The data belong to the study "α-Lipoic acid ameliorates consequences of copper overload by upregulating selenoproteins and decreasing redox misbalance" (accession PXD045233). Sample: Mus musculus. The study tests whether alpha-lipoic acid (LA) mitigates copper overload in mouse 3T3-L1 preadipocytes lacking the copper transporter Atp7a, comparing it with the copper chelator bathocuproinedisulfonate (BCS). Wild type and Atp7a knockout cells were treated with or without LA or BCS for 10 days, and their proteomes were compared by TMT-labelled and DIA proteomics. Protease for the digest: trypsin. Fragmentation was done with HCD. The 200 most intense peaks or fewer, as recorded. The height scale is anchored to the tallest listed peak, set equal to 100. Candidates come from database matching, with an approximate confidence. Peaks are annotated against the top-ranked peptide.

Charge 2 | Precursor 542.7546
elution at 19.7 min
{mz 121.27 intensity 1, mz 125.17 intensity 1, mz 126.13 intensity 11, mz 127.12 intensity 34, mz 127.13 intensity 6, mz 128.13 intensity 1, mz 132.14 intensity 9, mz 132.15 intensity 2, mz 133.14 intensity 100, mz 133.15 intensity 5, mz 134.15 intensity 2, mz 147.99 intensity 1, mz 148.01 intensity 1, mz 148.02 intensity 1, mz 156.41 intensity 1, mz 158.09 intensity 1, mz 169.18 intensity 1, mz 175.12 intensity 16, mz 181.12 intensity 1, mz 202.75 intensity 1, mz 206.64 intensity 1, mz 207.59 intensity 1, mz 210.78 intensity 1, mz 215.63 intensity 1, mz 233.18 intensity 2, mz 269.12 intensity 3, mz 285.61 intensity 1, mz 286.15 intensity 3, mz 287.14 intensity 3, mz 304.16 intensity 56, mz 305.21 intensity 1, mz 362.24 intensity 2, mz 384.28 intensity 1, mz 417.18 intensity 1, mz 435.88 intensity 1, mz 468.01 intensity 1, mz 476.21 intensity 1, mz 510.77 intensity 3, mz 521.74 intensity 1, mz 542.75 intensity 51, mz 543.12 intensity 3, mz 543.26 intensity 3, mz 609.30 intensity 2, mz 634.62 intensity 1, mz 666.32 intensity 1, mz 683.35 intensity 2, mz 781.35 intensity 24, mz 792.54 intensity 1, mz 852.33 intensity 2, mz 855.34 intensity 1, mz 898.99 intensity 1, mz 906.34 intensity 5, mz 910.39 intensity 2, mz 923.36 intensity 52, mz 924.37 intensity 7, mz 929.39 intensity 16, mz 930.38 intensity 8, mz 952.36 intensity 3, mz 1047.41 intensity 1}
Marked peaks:
- 175.12: y1 +R
- 304.16: y2 +E
- 476.21: y4 +GD
- 362.24: b1 +(tmtpro)-G
- 609.30: b3 +C(cam)S
- 666.32: b4 +G
- 781.35: b5 +D
- 910.39: b6 +E
- 158.09: y1-NH3
- 286.15: y2-H2O
- 287.14: y2-NH3
- 542.75: p²⁺
- 305.21: cleaved tag
- 126.13: reporter
- 127.12: reporter
- 127.13: reporter
- 128.13: reporter
- 132.14: reporter
- 132.15: reporter
- 133.14: reporter
- 133.15: reporter
- 134.15: reporter
- 543.26: p²⁺ isotope
Potential peptides:
1. (tmtpro)-GC(cam)SGDER [confident, 98%]
Intensity explained: 71% | Bond coverage: 5 of 6 | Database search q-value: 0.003 | Source protein: Villin-1 (Vil1, Q62468) | Measured neutral mass: 1083.495 Da | Order not shown by the fragments: C2-S3